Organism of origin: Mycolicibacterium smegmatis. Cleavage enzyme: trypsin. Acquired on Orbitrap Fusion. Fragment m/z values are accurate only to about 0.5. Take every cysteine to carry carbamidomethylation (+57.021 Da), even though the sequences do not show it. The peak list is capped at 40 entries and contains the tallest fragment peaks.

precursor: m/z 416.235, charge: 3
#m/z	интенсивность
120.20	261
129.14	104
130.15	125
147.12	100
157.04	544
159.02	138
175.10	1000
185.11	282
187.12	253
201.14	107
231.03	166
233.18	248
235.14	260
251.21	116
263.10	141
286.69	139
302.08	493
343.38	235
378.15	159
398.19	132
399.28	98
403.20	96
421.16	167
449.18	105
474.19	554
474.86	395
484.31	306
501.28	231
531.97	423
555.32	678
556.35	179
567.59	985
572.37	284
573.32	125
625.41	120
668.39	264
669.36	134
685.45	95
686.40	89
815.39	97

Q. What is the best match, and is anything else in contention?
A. IADDFLAGLRR (99%)

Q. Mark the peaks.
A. y1 = 175.10; y10 2+ = 567.59; y8 2+ = 474.19; a2 or y1-H2O = 157.04; y9 2+ = 531.97; y4-NH3 = 484.31; y5 = 572.37; b2 = 185.11; immonium F = 120.20; y6 2+ = 343.38; y4 = 501.28; y5 2+ = 286.69; y5 iso1 = 573.32; y4 2+ = 251.21; y6 = 685.45

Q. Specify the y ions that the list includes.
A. y1, y4, y5, y6, y8, y9 and y10.

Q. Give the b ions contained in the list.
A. b2.

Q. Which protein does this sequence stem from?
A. Acyl-ACP thioesterase superfamily protein (MSMEG_0909, A0QQX4), residues 148 to 158; the same sequence is also encoded elsewhere (other genes: 1).